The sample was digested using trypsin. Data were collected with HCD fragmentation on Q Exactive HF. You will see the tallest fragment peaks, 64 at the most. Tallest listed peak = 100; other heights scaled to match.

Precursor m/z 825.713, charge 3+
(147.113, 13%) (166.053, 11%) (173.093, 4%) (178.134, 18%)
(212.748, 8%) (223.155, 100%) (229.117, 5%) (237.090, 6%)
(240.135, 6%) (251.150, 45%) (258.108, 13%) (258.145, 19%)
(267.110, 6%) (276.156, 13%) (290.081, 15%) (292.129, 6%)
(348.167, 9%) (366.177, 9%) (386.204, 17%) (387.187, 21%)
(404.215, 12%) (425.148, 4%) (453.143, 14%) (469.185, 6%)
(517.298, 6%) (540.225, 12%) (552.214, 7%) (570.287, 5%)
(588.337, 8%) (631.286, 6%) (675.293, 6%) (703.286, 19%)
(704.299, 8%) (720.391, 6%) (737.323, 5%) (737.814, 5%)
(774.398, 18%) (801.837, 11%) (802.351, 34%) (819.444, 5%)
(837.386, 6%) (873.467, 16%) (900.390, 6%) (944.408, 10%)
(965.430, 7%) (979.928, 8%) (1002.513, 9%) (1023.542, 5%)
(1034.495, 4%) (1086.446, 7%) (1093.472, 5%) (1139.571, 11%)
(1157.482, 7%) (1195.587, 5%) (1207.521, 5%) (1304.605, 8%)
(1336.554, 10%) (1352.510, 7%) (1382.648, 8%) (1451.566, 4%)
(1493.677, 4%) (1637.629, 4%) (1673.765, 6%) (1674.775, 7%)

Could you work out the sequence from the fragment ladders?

The precursor ion at m/z 825.713 carries charge 3+, so its neutral mass is 2474.117 Da.

The y series goes from the C-terminus, and its starting value is water plus a proton (19.018):
y1 147.113: +128.095 = K
y2 276.156: +129.043 = E
y3 404.215: +128.059 = Q
y4 517.298: +113.083 = L/I
y5 588.337: +71.039 = A
y ion 774.398: +186.061 = a gap that may be W, or A + D, or E + G (this step gives no order)
y ion 873.467: +99.069 = V
y ion 1002.513: +129.046 = E
y ion 1139.571: +137.058 = H
y ion 1382.648: +243.077 = a gap that may be D + Q, or E + N (this step gives no order)
y ion 1673.765: +291.117 = a gap that may be Q + Y (this step gives no order)
From the end of the y ladder to the whole peptide (MH+): 801.36 = a gap that this step does not resolve

b ions read from the N-terminal end; the starting point is a proton (1.007):
b2 251.150: +250.143 = a gap that may be H + L/I (this step gives no order)
b3 366.177: +115.027 = D
b4 469.185: +103.008 = C
b5 540.225: +71.040 = A
b6 703.286: +163.061 = Y
b7 802.351: +99.065 = V
b8 965.430: +163.079 = Y
b9 1093.472: +128.042 = Q
b10 1207.521: +114.049 = N
b11 1336.554: +129.033 = E

Partial sequence: (250.143 Da)DCAYVYQNEHEV(186.061 Da)ALQEK. Each L may be isoleucine.

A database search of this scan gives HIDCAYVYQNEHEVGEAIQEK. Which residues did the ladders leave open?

250.143 Da is HI, whose residues add up to 250.143.
186.061 Da is GE, whose residues add up to 186.064.
Its calculated mass is 2474.117 Da, and the precursor gives 2474.117.

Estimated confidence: confident, 99%
Ions assigned:
y1	147.11
y2	276.16
y3	404.22
y4	517.30
y5	588.34
y7	774.40
y8	873.47
y9	1002.51
y10	1139.57
y10²⁺	570.29
y12	1382.65
y14	1673.77
y14²⁺	837.39
b2	251.15
b3	366.18
b4	469.19
b5	540.23
b6	703.29
b7	802.35
b8	965.43
b9	1093.47
b10	1207.52
b11	1336.55
b12²⁺	737.32
b13²⁺	801.84
b16²⁺	944.41
b17²⁺	979.93
y2-H2O	258.15
y3-H2O	386.20
y3-NH3	387.19
y13-NH3	1493.68
b3-H2O	348.17
a2	223.16
a6	675.29
internal ID	229.12
internal QE	258.11
internal EH	267.11
internal DCA	290.08
internal YQ	292.13
internal DCAY	453.14
y14+i	1674.78